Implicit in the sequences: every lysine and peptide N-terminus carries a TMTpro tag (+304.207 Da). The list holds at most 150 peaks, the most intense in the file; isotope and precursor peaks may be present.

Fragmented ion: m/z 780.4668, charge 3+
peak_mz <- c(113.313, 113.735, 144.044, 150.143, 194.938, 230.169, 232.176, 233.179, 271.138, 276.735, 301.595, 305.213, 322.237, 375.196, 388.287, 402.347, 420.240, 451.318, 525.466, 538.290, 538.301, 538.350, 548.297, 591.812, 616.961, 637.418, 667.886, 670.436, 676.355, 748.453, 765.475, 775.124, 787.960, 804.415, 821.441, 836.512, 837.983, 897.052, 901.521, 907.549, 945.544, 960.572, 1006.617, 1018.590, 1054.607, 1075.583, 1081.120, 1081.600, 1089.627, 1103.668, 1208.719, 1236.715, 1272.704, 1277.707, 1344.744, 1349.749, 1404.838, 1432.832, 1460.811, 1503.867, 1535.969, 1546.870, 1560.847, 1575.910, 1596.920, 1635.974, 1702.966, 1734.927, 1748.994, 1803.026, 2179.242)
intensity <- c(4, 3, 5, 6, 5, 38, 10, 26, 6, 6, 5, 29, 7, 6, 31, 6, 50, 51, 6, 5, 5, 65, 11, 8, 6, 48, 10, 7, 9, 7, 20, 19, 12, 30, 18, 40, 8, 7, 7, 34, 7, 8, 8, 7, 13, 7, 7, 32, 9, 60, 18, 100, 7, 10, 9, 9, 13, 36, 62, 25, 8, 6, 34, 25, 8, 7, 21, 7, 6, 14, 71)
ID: DQQQKPVAAQVSK (high, 99%)
Modified residues: only the fixed ones
Molecular formula: C84[13C]21H178N22[15N]6O30
Theoretical neutral mass: 2338.3790 Da
Precursor mass error: -0.2 ppm
Matched intensity: 54%
Cleavages seen: 12 of 12
Protein: Alpha-protein kinase 2 (Alpk2, Q91ZB0)
Measured neutral mass: 2338.379 Da
Residues whose order the peaks leave open: none
Fragment assignments:
* 271.138 = int(AAQ)
* 305.213 = whole tag
* 420.240 = b1
* 451.318 = y1
* 538.350 = y2
* 548.297 = b2
* 637.418 = y3
* 676.355 = b3
* 748.453 = y4-NH3
* 765.475 = y4
* 787.960 = b9²⁺
* 804.415 = b4
* 836.512 = y5
* 901.521 = b11²⁺
* 907.549 = y6
* 960.572 = y12²⁺
* 1006.617 = y7
* 1103.668 = y8
* 1208.719 = a5
* 1236.715 = b5
* 1404.838 = a7
* 1432.832 = b7
* 1503.867 = b8
* 1535.969 = y9
* 1702.966 = b10

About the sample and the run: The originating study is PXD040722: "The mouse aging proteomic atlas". The biological material was derived from Mus musculus. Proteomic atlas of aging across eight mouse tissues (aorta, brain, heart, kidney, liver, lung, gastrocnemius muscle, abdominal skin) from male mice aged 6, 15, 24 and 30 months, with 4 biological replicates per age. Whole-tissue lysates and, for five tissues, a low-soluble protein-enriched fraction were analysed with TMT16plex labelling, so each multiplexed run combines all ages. Recorded for this sample: strain: C57BL/6J; genotype: wild type; mixed in run: ages 6, 15, 24 and 30 months. The proteins underwent trypsin digestion. Run on Orbitrap Fusion Lumos.